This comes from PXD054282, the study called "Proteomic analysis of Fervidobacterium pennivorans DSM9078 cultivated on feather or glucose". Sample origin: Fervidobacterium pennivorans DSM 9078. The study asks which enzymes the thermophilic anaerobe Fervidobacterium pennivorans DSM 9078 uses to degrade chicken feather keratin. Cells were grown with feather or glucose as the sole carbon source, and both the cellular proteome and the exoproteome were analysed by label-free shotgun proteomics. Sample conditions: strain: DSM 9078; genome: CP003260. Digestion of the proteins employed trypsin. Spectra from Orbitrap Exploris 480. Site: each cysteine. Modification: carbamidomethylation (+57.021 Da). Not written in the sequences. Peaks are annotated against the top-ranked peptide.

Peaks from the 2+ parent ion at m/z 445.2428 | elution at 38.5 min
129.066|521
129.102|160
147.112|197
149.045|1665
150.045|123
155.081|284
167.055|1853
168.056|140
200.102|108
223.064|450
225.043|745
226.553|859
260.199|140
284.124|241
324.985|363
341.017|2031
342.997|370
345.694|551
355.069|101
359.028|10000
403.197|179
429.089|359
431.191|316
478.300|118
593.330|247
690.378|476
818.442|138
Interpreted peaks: 345.694 = y6++, 129.066 = b2, 690.378 = y6, 593.330 = y5, 147.112 = y1, 129.102 = y1-H2O, 260.199 = y2, 818.442 = y8, 478.300 = y4, 200.102 = b3
Sequences that fit:
#1 AGAPDAFIK	90%
Elemental formula: C41H64N10O12 | Calculated mass: 888.4705 Da | Precursor mass error: +0.6 ppm | Backbone bonds with an ion: 7 of 8 | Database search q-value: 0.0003 | Source protein: Large ribosomal subunit protein bL12 (rplL, H9UF10) | Neutral mass: 888.471 Da | Order not fixed by the main ion series: A6-F7